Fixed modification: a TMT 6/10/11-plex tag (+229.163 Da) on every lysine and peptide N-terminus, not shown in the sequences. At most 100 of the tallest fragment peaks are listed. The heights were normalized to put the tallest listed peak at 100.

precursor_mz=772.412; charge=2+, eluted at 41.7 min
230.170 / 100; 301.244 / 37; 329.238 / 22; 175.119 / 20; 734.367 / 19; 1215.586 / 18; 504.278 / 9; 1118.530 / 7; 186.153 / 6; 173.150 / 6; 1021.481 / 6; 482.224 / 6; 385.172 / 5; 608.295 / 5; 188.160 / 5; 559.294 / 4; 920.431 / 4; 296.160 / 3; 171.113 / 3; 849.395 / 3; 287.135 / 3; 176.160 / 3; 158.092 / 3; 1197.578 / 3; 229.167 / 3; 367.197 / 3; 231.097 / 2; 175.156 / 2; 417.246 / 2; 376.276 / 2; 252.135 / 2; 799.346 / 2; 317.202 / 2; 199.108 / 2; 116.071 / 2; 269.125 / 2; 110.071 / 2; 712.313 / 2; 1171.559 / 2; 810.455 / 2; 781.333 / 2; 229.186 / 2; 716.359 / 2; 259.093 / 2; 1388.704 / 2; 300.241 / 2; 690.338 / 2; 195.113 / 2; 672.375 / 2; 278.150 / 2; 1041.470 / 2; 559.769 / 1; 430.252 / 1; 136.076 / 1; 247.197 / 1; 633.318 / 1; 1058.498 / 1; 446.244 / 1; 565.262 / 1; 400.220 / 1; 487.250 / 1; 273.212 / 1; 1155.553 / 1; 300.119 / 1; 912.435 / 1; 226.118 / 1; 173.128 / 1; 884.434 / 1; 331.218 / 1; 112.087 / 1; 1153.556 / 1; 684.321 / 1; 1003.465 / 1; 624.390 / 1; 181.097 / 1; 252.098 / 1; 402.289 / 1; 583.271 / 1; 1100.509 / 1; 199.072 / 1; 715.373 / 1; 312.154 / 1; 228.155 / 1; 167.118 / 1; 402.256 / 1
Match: VPPTADTESLER - 99%
Mods: only the fixed ones | Elemental formula: C63[13C]4H111N16[15N]O24 | Theoretical neutral mass: 1542.8092 Da | Backbone bonds with an ion: 10 of 11 | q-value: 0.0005 | Neutral mass: 1542.809 Da | Order not shown by the fragments: L10-E11
Assignments: {"immonium R-NH3": 112.09, "y1-NH3": 158.09, "int PP-CO": 167.12, "int PT-CO": 171.11, "y1": 175.12, "int PT-H2O": 181.10, "int PP": 195.11, "int PT": 199.11, "tag ion": 230.17, "int TE": 231.10, "int PPT-H2O": 278.15, "y2-NH3": 287.14, "int PPT": 296.16, "a1": 301.24, "b1": 329.24, "int PPTA": 367.20, "int PTAD": 385.17, "y3-NH3": 400.22, "y3": 417.25, "int PPTAD": 482.22, "y4-NH3": 487.25, "y4": 504.28, "y10²⁺": 559.77, "int PPTADT": 583.27, "y11²⁺": 608.30, "b4": 624.39, "y5": 633.32, "y6-H2O": 716.36, "y6": 734.37, "b6": 810.46, "y7": 849.40, "y8": 920.43, "y9-H2O": 1003.47, "y9": 1021.48, "y10": 1118.53, "y11-H2O": 1197.58, "y11": 1215.59}

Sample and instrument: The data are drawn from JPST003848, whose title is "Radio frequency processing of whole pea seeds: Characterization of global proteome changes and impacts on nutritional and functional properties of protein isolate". Source organism: Lathyrus oleraceus subsp. oleraceus. The sample: material: seed protein isolate. The peptides result from digestion with trypsin. Spectra were acquired by HCD fragmentation; the instrument was Q Exactive.